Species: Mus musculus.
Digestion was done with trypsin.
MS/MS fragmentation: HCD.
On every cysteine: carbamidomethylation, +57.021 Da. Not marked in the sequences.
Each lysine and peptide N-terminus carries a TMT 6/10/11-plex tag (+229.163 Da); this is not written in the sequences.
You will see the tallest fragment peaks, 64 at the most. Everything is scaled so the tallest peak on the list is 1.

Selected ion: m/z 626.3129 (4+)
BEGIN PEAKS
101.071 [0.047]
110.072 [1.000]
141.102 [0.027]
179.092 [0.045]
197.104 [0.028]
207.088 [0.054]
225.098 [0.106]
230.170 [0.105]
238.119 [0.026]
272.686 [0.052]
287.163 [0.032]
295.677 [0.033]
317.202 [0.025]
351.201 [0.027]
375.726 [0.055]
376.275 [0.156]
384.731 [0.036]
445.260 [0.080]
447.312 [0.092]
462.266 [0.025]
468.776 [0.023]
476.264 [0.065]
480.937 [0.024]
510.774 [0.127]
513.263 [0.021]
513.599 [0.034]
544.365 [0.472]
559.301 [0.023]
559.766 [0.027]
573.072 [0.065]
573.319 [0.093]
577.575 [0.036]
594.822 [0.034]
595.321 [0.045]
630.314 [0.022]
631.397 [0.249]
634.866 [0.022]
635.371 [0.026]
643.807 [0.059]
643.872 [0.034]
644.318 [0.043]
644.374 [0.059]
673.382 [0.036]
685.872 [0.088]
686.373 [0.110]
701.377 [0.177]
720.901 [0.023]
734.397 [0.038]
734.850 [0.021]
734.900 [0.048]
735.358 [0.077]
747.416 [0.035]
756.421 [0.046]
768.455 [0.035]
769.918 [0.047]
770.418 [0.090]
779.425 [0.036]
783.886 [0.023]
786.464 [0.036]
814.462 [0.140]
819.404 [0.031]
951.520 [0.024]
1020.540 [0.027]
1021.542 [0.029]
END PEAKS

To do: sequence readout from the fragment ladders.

Precursor: m/z 626.3129; charge: 4+; neutral mass: 2501.222 Da.

y ladder (C-terminus first), start = water + proton (19.018):
y1 376.275: +357.257 = K(+229.16)
y2 447.312: +71.037 = A
y3 544.365: +97.053 = P
y4 631.397: +87.032 = S
y5 768.455: +137.058 = H
Step from the final y ion to the whole peptide (MH+): 1733.77 = an unassigned stretch

b series, reading in from the N-terminus, initial value a proton (1.007):
b1 317.202: +316.195 = S with the terminal +229.16
b2 445.260: +128.058 = Q
b3 573.319: +128.059 = Q
b4 701.377: +128.058 = Q
b5 814.462: +113.085 = L/I
b6 951.520: +137.058 = H

Between the cleavages of b 951.520 and y 768.455, by the precursor mass: 783.26 = an unassigned stretch

Combined: SQQQLH[783.26]HSPAK. These steps give only the mass of each gap. L = Leu or Ile.

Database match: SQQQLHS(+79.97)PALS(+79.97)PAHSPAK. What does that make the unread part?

S(+79.97)PALS(+79.97)PA weighs 783.261, for the gap of 783.26.
The whole peptide comes to 2501.223 Da, against 2501.222 measured.

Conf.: 99%
Peak assignments:
376.275  y1
447.312  y2
544.365  y3
272.686  y3++
631.397  y4
768.455  y5
384.731  y5++
468.776  y7++
317.202  b1
445.260  b2
573.319  b3
701.377  b4
814.462  b5
951.520  b6
476.264  b6++
559.766  b7++
643.807  b9++
375.726  y5-H2O++
643.872  y11-H3PO4++
1020.540  b7-H3PO4
510.774  b7-H3PO4++
559.301  b8-H3PO4++
594.822  b9-H3PO4++
673.382  a4
786.464  a5
197.104  int. HS-CO
207.088  int. HS-H2O
225.098  int. HS
101.071  Q immonium
110.072  H immonium
230.170  tag ion
595.321  b9-H3PO4++ isotope
1021.542  b7-H3PO4 isotope